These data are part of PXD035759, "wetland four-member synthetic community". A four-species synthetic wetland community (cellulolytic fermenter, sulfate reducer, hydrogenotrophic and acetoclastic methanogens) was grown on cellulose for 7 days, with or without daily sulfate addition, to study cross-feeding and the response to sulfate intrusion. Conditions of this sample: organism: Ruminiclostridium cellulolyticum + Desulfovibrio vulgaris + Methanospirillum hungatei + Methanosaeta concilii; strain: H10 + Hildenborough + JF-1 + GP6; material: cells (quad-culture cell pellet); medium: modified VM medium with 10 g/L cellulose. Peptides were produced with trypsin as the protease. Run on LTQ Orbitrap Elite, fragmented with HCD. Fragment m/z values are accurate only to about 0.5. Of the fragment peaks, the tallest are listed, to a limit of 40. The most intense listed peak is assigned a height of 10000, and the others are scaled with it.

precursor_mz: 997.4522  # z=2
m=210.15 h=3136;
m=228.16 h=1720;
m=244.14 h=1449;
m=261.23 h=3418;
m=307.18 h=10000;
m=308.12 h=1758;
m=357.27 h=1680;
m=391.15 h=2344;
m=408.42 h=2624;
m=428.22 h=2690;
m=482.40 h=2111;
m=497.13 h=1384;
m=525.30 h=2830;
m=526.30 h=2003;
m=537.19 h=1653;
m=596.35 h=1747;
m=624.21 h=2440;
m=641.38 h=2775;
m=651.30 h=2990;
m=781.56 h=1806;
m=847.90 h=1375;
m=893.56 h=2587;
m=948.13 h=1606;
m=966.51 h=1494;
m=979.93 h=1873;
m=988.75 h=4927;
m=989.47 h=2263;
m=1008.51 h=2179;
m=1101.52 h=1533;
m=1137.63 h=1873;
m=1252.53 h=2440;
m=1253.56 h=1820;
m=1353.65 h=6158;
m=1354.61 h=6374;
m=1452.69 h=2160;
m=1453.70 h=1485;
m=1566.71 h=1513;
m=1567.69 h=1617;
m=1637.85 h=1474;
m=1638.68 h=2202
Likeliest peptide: [+27.9949]-KAEANVTDEDLENEFNK, 90%
Modifications: formylation on the N-terminus
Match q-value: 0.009
From protein: Trigger factor (tig, B8I8F4)
Position in protein: 128-144
Species: Ruminiclostridium cellulolyticum
Observed mass: 1992.890 Da
Peak identities:
1354.61 → y11 iso1
1353.65 → y11
988.75 → precursor-H2O^2
261.23 → y2
210.15 → b2-H2O
651.30 → y5
525.30 → b5-NH3
641.38 → b6
428.22 → b4
408.42 → y3
893.56 → y7
624.21 → b6-NH3
1252.53 → y10
391.15 → y3-NH3
1008.51 → y8
1452.69 → y12
1137.63 → y9
1253.56 → y10 iso1
228.16 → b2
357.27 → b3
537.19 → y4
1567.69 → y13 iso1
1101.52 → b10
1566.71 → y13
1453.70 → y12 iso1
1637.85 → y14
244.14 → y2-NH3